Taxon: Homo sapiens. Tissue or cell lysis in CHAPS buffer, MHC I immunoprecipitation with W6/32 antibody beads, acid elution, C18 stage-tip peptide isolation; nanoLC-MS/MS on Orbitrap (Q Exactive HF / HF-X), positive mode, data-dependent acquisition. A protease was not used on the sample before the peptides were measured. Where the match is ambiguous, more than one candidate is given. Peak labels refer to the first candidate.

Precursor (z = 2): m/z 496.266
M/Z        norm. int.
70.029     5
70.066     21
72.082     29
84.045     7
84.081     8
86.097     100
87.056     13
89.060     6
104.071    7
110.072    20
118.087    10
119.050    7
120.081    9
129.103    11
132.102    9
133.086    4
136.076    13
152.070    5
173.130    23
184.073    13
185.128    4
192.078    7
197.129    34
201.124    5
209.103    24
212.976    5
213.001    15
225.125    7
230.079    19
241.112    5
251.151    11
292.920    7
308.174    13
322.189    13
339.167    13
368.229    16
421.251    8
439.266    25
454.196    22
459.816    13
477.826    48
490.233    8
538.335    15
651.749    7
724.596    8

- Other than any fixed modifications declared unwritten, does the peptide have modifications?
  Reportable modification: yes; cyclisation to pyroglutamate on the N-terminus.

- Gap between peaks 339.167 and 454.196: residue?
  The step is 115.029; aspartate (D) has residue mass 115.027 and matches it.

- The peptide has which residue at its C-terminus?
  V (valine).

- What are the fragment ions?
  y1 +V (118.087), y3 +HL (368.229), y4 +A (439.266), y5 +V (538.335), b2 +[-17.0265]-QL (225.125), b3 +N (339.167), b4 +D (454.196), a1 (84.045), a2 (197.129), internal AH (209.103), internal ND (230.079), internal HL (251.151), internal VAH (308.174), internal AHL (322.189), V immonium (72.082), L/I immonium (86.097), N immonium (87.056), H immonium (110.072)

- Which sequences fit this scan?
  [-17.0265]-QLNDVAHLV (0.99)

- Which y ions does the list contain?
  y1, y3, y4 and y5.

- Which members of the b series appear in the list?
  b2, b3 and b4.